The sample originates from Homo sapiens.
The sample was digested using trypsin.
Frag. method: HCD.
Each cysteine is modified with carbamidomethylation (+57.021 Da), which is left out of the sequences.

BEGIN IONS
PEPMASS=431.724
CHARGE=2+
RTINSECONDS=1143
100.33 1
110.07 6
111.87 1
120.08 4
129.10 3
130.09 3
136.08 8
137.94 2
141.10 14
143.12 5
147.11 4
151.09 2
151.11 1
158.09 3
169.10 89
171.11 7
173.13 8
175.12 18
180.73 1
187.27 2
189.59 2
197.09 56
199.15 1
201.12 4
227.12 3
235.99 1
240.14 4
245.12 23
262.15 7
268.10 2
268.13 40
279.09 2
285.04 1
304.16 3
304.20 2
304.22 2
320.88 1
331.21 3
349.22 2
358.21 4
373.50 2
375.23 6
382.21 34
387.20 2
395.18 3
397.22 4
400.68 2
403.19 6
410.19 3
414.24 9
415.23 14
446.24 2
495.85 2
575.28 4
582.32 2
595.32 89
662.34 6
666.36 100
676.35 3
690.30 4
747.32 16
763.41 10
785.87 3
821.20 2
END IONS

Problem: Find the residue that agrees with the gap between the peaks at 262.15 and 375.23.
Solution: Taking the difference yields 113.08, in agreement with leucine or isoleucine (L/I), residue mass 113.08.

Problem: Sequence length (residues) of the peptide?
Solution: Peptide length = 8 residues.

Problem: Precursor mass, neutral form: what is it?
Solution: 861.433 Da = 2 × (m/z − 1.00728).

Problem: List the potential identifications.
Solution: (+42.01)-GPAYGLSR, 0.99

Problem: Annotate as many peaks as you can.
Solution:
- 175.12: y1
- 262.15: y2
- 375.23: y3
- 595.32: y5
- 666.36: y6
- 763.41: y7
- 382.21: y7(2+)
- 197.09: b2
- 268.13: b3
- 158.09: y1-NH3
- 245.12: y2-NH3
- 358.21: y3-NH3
- 414.24: y4-H2O
- 415.23: y4-NH3
- 169.10: a2
- 240.14: a3
- 143.12: internal-GL-CO
- 171.11: internal-GL
- 173.13: internal-LS-CO
- 201.12: internal-LS
- 136.08: imm Y

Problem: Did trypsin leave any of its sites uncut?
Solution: The peptide contains none.

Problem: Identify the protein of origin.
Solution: Transgelin-2 (TAGLN2, P37802), residues 5 to 12.

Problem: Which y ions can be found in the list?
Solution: y1, y2, y3, y5, y6 and y7.